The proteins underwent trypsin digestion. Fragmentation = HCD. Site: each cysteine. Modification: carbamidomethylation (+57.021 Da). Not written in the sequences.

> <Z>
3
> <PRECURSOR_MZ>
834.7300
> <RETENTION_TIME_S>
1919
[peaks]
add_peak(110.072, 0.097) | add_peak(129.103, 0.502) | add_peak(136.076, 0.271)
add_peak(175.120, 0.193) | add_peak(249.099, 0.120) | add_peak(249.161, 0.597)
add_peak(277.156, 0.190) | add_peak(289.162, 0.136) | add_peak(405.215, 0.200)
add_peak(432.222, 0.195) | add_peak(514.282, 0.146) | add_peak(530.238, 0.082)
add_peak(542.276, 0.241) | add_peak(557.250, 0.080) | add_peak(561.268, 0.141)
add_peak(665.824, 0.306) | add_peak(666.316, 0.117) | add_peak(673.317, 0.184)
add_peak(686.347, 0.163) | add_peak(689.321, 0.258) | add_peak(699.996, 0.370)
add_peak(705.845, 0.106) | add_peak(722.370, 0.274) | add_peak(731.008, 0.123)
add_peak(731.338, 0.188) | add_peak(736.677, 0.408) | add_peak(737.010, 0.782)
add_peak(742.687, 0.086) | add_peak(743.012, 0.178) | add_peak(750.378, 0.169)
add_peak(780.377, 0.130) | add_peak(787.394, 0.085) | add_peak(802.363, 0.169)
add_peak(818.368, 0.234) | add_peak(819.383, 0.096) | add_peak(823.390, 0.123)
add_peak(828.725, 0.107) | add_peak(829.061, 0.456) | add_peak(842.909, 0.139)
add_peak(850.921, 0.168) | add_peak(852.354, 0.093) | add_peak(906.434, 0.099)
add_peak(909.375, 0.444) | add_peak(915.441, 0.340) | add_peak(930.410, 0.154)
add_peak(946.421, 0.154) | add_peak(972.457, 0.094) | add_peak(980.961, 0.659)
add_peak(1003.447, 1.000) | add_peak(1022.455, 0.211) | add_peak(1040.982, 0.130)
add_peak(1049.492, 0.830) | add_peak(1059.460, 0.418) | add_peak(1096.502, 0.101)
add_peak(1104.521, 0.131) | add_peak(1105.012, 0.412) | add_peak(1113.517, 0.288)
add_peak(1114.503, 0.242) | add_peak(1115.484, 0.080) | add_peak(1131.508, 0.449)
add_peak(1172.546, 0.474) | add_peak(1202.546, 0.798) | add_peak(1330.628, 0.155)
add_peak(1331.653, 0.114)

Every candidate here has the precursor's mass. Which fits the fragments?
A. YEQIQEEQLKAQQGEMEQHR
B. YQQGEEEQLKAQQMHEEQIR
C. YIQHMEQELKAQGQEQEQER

Final answer: C, YIQHMEQELKAQGQEQEQER. How many b and y ions match? 1 for A, 1 for B and 29 for C.

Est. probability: 99%
Explained peaks:
mz,ion
110.072,Imm-H
136.076,Imm-Y
175.120,y1
249.161,a2
277.156,b2
405.215,b3
432.222,y3
514.282,a4
530.238,b8++
542.276,b4
557.250,y9-H2O++
561.268,y4
665.824,y11++
673.317,b5
686.347,b11++
689.321,y5
699.996,y17+++
722.370,y12++
742.687,y18+++
750.378,b12++
780.377,y19+++
802.363,b6
818.368,y6
828.725,p-H2O+++
829.061,p-NH3+++
842.909,b14++
850.921,y14++
906.434,y15-H2O++
915.441,y15++
930.410,b7
946.421,y7
972.457,y16-NH3++
980.961,y16++
1003.447,y8
1040.982,y17-NH3++
1049.492,y17++
1059.460,b8
1104.521,y18-H2O++
1105.012,y18-NH3++
1113.517,y18++
1131.508,y9
1172.546,b9
1202.546,y10
1330.628,y11